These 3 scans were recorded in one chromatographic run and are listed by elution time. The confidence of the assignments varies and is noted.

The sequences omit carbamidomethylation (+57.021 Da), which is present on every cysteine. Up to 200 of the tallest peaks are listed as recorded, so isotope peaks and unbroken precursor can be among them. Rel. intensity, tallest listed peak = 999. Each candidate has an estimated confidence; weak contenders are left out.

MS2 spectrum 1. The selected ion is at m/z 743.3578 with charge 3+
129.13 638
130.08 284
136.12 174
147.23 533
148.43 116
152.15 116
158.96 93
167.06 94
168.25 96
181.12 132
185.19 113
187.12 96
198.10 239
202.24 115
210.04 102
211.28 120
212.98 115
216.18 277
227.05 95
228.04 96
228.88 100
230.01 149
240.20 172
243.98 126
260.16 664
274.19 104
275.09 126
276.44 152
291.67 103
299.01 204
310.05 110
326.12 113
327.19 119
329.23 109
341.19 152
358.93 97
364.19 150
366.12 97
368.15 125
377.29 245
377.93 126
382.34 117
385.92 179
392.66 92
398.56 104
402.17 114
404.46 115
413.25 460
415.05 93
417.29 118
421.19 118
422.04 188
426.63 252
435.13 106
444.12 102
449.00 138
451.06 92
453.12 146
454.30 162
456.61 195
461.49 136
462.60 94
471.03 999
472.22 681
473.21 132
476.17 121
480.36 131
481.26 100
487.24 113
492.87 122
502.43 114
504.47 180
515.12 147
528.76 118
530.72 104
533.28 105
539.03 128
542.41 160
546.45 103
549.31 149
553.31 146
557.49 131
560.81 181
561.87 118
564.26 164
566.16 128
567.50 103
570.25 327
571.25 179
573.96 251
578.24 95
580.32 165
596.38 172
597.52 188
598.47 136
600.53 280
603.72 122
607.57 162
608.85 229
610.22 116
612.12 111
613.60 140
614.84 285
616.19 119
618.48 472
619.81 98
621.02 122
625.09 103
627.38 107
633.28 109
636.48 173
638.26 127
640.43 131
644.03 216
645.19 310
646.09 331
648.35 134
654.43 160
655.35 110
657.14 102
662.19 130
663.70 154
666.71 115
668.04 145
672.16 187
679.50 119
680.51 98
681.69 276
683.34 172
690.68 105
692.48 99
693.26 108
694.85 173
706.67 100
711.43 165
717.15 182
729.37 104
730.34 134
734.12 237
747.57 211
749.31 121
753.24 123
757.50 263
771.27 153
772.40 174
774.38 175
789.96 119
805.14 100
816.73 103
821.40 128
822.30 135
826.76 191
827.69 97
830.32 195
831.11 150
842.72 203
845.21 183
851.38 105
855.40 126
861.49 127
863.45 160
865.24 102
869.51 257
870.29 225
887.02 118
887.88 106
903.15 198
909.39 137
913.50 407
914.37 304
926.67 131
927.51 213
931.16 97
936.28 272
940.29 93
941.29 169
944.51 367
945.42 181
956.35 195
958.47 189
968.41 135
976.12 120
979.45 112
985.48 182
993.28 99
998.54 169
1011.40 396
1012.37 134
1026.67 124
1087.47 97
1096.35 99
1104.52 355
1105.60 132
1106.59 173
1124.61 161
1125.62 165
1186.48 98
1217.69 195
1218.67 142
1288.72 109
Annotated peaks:
129.13	y1-H2O
147.23	y1
260.16	y2
471.03	b9++
472.22	y4
473.21	y4 isotope
570.25	b6-H3PO4
645.19	y11++
729.37	y6
851.38	b8-H2O
913.50	b10-H3PO4
914.37	b10-H3PO4 isotope
927.51	b17++ or y8-NH3
940.29	b9
944.51	y8
945.42	y8 isotope
1011.40	b10
1012.37	b10 isotope
1104.52	y9
1105.60	y9 isotope
1217.69	y10
1218.67	y10 isotope
1288.72	y11
Candidate: ARSS(+79.97)SVSNAALCNTEKPDLK
P(correct): 0.50
Other contenders: ARS(+79.97)SSVSNAALCNTEKPDLK [0.40]; ARSSS(+79.97)VSNAALCNTEKPDLK [0.05]
Localization is not certain.
Protein match: GLC7-interacting protein 3 (GIP3, Q03016)

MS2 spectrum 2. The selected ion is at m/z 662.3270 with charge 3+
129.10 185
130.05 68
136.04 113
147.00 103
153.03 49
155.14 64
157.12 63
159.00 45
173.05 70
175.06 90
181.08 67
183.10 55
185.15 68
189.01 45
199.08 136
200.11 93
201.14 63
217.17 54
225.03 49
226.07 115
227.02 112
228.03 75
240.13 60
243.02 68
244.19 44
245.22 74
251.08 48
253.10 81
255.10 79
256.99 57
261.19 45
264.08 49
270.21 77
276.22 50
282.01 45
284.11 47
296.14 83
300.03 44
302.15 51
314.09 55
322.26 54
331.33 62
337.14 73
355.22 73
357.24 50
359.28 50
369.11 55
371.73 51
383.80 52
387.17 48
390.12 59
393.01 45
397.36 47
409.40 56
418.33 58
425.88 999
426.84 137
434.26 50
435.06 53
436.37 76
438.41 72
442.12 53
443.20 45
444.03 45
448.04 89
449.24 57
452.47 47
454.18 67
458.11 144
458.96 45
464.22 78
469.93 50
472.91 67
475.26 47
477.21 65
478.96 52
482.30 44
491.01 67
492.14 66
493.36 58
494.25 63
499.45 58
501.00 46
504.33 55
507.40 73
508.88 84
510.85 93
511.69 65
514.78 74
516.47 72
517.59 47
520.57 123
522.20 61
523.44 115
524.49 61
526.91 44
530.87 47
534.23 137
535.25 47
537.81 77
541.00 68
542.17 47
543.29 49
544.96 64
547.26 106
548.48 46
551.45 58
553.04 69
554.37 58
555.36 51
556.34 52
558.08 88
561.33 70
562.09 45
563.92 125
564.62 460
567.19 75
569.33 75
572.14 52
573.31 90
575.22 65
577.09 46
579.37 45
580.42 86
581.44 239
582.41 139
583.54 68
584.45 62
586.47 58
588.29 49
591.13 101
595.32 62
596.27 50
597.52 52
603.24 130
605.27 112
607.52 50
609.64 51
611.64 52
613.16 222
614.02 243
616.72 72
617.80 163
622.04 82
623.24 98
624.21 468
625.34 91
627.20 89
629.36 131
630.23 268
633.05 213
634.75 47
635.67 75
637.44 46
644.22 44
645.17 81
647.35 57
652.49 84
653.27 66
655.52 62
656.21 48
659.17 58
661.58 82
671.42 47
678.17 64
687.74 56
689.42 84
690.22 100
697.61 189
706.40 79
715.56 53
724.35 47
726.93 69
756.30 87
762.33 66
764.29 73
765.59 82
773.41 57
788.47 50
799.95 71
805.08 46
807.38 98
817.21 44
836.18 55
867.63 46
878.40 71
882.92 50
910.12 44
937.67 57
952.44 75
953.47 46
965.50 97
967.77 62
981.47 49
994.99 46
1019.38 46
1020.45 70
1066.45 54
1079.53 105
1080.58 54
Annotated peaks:
175.06	y1
199.08	b2-H2O
217.17	b2
425.88	y7++
510.85	b9++
581.44	y5
623.24	b6-H3PO4
633.05	y11++
697.61	y12++
965.50	y8
1020.45	b9
Candidate: ESAS(+79.97)HETPTDLRPVIPR
P(correct): 0.55
Other contenders: ES(+79.97)ASHETPTDLRPVIPR [0.45]
Localization is not certain.
Protein match: Protein EAP1 (EAP1, P36041)

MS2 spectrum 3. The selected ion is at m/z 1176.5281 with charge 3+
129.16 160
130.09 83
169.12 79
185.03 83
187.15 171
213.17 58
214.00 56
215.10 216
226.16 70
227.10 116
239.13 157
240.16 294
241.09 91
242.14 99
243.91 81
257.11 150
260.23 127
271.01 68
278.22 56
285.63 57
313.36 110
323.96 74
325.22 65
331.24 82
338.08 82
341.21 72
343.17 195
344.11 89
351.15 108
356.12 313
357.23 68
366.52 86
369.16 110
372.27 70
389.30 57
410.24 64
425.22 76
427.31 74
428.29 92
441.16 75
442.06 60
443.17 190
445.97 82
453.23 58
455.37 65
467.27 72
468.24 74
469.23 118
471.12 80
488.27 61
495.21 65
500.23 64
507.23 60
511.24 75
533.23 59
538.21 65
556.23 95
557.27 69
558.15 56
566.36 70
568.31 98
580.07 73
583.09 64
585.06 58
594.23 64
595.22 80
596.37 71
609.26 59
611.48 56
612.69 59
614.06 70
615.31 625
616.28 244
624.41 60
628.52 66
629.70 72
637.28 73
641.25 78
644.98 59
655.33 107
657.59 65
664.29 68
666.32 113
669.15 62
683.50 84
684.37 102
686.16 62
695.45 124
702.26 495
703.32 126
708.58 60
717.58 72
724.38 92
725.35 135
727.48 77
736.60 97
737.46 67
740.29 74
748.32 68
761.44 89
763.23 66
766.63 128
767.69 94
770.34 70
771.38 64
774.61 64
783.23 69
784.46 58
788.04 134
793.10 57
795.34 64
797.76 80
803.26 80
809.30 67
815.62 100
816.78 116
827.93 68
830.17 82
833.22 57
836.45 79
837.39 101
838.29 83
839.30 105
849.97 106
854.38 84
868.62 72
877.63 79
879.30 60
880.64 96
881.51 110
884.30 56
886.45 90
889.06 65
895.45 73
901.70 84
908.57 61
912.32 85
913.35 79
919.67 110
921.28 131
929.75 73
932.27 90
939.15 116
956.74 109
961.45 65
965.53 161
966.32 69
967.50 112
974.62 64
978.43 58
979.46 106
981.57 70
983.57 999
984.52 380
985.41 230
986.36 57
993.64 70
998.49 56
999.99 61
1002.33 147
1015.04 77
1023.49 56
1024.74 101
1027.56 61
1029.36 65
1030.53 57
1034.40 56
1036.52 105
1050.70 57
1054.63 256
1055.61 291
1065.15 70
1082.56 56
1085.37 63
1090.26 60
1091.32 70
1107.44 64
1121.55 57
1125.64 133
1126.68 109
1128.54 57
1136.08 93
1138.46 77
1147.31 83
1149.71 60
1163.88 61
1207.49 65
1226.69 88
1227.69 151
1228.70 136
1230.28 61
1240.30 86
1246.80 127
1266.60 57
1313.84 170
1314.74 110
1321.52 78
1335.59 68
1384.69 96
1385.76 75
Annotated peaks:
129.16	y1-H2O
187.15	a2
215.10	b2
260.23	y2
343.17	b3
389.30	y3
453.23	b4-H2O
568.31	b5
615.31	y5
616.28	y5 isotope
655.33	b6
684.37	y6-H2O
702.26	y6 or b14-H3PO4++
770.34	b7
827.93	y17++
886.45	y8
965.53	y9-H2O
983.57	y9
984.52	y9 isotope
1023.49	b20-H3PO4++
1054.63	y10
1125.64	y11
1126.68	y11 isotope
1226.69	y12
1313.84	y13
1314.74	y13 isotope
1384.69	y14
1385.76	y14 isotope
Candidate: DVQKPSDGPS(+79.97)ATAS(+79.97)ENEQAAASTAAPALSPEEIK
P(correct): 0.25
Other contenders: DVQKPSDGPS(+79.97)AT(+79.97)ASENEQAAASTAAPALSPEEIK [0.20]; DVQKPSDGPSAT(+79.97)AS(+79.97)ENEQAAASTAAPALSPEEIK [0.15]; DVQKPS(+79.97)DGPS(+79.97)ATASENEQAAASTAAPALSPEEIK [0.10]
Localization is not certain.

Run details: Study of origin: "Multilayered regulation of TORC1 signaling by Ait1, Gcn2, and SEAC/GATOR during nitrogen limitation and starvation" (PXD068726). Species: Saccharomyces cerevisiae. The peptides result from digestion with trypsin. The instrument used was Orbitrap Fusion Lumos. Fragment m/z values are accurate only to about 0.5.